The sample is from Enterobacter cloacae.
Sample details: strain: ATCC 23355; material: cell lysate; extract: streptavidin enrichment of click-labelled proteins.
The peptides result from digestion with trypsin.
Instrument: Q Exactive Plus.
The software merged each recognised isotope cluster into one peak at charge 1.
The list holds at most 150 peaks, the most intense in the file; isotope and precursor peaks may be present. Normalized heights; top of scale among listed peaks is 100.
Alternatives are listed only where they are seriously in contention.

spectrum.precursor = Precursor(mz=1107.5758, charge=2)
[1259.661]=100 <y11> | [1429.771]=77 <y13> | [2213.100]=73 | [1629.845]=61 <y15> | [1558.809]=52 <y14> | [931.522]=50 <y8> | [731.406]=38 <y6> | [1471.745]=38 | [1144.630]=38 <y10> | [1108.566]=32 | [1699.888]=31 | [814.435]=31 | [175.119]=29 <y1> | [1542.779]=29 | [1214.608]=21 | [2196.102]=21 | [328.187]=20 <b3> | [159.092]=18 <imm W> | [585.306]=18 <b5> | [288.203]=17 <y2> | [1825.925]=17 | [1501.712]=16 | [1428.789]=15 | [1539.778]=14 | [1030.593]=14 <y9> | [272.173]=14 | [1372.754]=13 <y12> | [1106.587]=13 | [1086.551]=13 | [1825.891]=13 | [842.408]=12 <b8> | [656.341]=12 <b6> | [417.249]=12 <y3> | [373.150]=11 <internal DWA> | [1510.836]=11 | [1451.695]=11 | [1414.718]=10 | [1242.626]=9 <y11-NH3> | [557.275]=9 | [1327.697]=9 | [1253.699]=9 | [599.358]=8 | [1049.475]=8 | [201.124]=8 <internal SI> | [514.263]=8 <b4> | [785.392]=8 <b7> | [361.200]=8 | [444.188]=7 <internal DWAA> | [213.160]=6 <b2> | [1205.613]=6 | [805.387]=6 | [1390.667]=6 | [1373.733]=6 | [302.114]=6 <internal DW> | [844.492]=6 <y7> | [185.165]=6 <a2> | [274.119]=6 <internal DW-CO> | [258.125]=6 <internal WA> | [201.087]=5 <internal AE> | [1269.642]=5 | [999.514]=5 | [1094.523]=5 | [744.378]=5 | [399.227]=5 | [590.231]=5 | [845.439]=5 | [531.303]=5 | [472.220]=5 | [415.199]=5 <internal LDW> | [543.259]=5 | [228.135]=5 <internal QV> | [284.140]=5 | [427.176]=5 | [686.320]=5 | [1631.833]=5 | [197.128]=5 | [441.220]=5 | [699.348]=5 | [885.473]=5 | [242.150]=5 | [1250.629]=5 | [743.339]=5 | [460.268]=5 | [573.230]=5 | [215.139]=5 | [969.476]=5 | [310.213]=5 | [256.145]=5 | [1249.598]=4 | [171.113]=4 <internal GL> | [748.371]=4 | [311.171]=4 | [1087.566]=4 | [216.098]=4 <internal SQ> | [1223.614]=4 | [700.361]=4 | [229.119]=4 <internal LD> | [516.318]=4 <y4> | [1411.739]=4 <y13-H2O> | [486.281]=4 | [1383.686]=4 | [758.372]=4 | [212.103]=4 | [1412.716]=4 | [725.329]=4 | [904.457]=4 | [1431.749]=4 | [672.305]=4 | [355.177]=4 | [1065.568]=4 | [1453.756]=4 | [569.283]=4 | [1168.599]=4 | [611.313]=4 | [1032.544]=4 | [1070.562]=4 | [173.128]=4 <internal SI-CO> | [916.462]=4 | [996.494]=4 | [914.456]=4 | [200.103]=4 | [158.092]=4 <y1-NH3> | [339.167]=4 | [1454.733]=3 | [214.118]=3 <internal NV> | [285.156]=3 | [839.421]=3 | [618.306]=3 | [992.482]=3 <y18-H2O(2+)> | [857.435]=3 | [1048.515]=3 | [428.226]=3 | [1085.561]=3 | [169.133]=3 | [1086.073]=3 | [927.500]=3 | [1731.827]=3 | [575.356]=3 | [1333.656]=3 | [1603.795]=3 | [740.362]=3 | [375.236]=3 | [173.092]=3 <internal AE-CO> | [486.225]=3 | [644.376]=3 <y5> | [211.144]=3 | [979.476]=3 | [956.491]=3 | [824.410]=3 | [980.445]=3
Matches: {"VLDWAAEGLN[Deamidated]NVSISQVELR": 0.98}
Modifications: deamidation on N10
Elemental formula: C97H156N26O33
Theoretical neutral mass: 2213.1328 Da
Mass error: +1.9 ppm
Share of listed intensity explained: 47%
Bonds covered: 18 of 19
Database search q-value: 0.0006